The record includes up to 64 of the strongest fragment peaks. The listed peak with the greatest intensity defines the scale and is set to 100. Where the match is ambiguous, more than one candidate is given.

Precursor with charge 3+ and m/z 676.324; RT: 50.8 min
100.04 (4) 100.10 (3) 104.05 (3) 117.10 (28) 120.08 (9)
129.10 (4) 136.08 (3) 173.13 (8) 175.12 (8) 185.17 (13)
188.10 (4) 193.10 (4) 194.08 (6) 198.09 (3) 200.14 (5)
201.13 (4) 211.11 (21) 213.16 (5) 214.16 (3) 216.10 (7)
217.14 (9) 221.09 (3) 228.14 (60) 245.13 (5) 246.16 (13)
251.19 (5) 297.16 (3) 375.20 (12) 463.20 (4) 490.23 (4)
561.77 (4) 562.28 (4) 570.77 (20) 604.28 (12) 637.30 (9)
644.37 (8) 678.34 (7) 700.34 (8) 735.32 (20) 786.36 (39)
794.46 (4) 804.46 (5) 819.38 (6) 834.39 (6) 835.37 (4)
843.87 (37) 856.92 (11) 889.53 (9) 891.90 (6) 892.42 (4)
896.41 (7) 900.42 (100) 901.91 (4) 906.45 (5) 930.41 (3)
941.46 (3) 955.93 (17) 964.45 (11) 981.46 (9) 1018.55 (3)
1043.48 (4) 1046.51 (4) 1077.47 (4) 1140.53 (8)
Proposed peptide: VQIDGDRFDFVMNDEAR, probability 0.99
Molecular formula: C86H131N25O30S
Bond coverage: 13 of 16
Observed mass: 2025.950 Da
Peaks accounted for:
900.42	y15++
228.14	b2+
786.36	y13++
843.87	y14++
211.11	b2-NH3+
735.32	y6+
955.93	y16-NH3++
246.16	y2+
604.28	y5+
375.20	y3+
964.45	y16++
981.46	y8+
120.08	imm. F
175.12	y1+
700.34	y11++
834.39	y7+
891.90	y15-NH3++
200.14	a2+
1046.51	b9+
188.10	y3++
490.23	y4+
104.05	imm. M

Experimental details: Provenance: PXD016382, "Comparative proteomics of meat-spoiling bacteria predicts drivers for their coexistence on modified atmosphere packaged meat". The sample: material: bacterial cells; medium: meat simulation medium; time: exponential growth phase. Proteins were subjected to digestion with trypsin. These are HCD spectra acquired on Q Exactive HF-X.